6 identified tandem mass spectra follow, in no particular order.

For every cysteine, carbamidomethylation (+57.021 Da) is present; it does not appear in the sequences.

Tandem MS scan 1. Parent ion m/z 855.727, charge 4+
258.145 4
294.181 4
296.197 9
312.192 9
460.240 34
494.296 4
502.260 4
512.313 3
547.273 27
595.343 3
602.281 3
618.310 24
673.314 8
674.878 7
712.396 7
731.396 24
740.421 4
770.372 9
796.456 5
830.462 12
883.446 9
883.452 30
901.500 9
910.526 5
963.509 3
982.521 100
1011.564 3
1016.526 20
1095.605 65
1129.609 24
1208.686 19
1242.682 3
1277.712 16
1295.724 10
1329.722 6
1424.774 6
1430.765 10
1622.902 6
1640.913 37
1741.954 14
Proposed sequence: DATKADAPLVLLSAGVGVTPLTSILDAVLASPESK, 99%
Monoisotopic mass: 3418.8811 Da | Bonds covered: 21 of 34
Peak annotations: {"258.145": "GVT internal", "294.181": "TPL-H2O internal", "312.192": "TPL internal", "460.240": "y4", "547.273": "y5", "602.281": "b6", "618.310": "y6", "673.314": "b7", "674.878": "b14-H2O^2+", "712.396": "b15^2+", "731.396": "y7", "770.372": "b8", "830.462": "y8", "883.452": "b9", "901.500": "y9", "982.521": "b10", "1016.526": "y10", "1095.605": "b11", "1129.609": "y11", "1208.686": "b12", "1277.712": "b13-H2O", "1295.724": "b13", "1329.722": "y13", "1430.765": "y14", "1622.902": "y16-H2O", "1640.913": "y16", "1741.954": "y17"}

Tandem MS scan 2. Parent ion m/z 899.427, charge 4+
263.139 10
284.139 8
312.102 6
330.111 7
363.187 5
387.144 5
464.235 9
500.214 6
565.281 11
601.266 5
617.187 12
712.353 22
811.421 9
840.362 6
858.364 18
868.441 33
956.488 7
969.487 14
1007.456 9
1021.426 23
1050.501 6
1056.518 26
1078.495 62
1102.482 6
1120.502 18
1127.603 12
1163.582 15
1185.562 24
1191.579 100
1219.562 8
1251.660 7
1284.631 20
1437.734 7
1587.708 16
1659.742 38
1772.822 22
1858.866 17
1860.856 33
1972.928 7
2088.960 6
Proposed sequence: FYQERDPAAIPWSETGAEYVVESTGVFTTTDK, 90%
Monoisotopic mass: 3593.6838 Da | Bonds covered: 13 of 31
Peak annotations: {"263.139": "YV internal", "284.139": "PW internal", "363.187": "y3", "464.235": "y4", "500.214": "PWSE internal", "565.281": "y5", "601.266": "PWSET internal", "712.353": "y6", "811.421": "y7", "868.441": "y8", "969.487": "y9", "1007.456": "b8", "1050.501": "a9", "1056.518": "y10", "1078.495": "b9", "1163.582": "a10", "1185.562": "y11", "1191.579": "b10", "1284.631": "y12"}

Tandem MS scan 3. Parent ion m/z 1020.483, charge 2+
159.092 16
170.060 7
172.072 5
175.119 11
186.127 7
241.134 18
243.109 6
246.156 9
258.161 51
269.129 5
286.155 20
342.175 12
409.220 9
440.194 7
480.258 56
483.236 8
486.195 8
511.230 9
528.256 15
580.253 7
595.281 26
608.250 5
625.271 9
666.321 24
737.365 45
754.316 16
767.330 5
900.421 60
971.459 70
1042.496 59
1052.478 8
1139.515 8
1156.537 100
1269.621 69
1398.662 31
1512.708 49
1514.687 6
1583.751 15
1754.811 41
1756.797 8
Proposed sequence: WVGNANELNAAYAADAYAR, 99%
Monoisotopic mass: 2038.9497 Da | Bonds covered: 16 of 18
Peak annotations: {"159.092": "imm. W", "172.072": "GN internal", "175.119": "y1", "243.109": "GNA internal", "246.156": "y2", "258.161": "a2", "286.155": "b2", "342.175": "VGNA internal", "409.220": "y3", "440.194": "b4-NH3", "480.258": "y4", "511.230": "b5-NH3", "528.256": "b5", "595.281": "y5", "625.271": "b6-NH3", "666.321": "y6", "737.365": "y7", "754.316": "b7-NH3", "900.421": "y8", "971.459": "y9", "1042.496": "y10", "1052.478": "b10-NH3", "1139.515": "y11-NH3", "1156.537": "y11", "1269.621": "y12", "1398.662": "y13", "1512.708": "y14", "1583.751": "y15", "1754.811": "y17"}

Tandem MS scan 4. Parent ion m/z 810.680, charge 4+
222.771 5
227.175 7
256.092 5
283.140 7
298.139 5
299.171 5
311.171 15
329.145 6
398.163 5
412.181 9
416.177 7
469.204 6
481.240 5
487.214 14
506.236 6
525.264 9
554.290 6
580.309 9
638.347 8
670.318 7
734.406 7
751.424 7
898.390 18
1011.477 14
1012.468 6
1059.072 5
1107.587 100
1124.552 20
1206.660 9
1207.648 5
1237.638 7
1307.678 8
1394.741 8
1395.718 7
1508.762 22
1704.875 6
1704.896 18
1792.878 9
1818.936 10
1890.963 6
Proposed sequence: AAADSAPEANLLIIANPVNSTVPICAEVYKK, 90%
Monoisotopic mass: 3238.6908 Da | Bonds covered: 14 of 30
Peak annotations: {"227.175": "LL internal", "283.140": "ANP internal", "298.139": "APE internal", "299.171": "ANL internal", "311.171": "NPV internal", "329.145": "b4", "398.163": "b5-H2O", "412.181": "PEAN internal", "416.177": "b5", "469.204": "b6-H2O", "487.214": "b6", "525.264": "PEANL internal", "554.290": "y9^2+", "638.347": "PEANLL internal", "670.318": "PICAEV internal", "898.390": "b10", "1011.477": "b11", "1107.587": "y9", "1124.552": "b12", "1206.660": "y10", "1237.638": "b13", "1307.678": "y11", "1394.741": "y12", "1508.762": "y13", "1704.896": "y15", "1818.936": "y16"}

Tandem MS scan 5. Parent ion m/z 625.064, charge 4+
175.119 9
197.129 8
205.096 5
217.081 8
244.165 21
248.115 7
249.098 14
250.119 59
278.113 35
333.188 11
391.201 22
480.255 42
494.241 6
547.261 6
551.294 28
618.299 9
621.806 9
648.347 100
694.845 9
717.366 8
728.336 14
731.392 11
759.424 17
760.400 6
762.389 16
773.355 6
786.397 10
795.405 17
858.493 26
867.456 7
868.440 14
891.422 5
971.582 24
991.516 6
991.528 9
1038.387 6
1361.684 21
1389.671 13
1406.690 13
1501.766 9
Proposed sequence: QHGIQALHPGYGFLSENPAFASR, 90%
Monoisotopic mass: 2496.2298 Da | Bonds covered: 9 of 22
Peak annotations: {"175.119": "y1", "205.096": "GF internal", "217.081": "SE internal", "248.115": "b2-H2O", "249.098": "b2-NH3", "278.113": "GYG internal", "333.188": "y3", "480.255": "y4", "547.261": "b5-NH3", "551.294": "y5", "618.299": "b6-NH3", "621.806": "b12-NH3^2+", "648.347": "y6", "694.845": "b13-H2O^2+", "731.392": "b7-NH3", "760.400": "b14^2+", "762.389": "y7", "795.405": "b15-NH3^2+", "867.456": "b8-H2O", "868.440": "b16^2+", "891.422": "y8", "1389.671": "b13-NH3", "1406.690": "b13", "1501.766": "b14-H2O"}

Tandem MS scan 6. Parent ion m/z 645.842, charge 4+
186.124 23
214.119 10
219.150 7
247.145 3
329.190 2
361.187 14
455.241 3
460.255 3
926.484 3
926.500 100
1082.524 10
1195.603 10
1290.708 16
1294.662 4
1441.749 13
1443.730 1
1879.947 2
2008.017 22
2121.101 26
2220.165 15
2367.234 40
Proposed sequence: NVFVIGATNRPEQLDPALCRPGR, 90%
Monoisotopic mass: 2579.3391 Da | Bonds covered: 7 of 22
Peak annotations: {"186.124": "a2", "214.119": "b2", "219.150": "VF-CO internal", "247.145": "VF internal", "329.190": "y3", "361.187": "b3", "455.241": "y8-NH3^2+", "460.255": "b4", "926.500": "y8", "1879.947": "y16", "2008.017": "y18", "2121.101": "y19", "2220.165": "y20", "2367.234": "y21"}

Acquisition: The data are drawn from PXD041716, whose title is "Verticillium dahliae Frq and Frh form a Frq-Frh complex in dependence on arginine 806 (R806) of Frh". Derived from Verticillium dahliae JR2. Proteins were cut into peptides with trypsin. Instrument | Q Exactive HF. Fragments with a clear isotope pattern were recalculated as singly charged ions.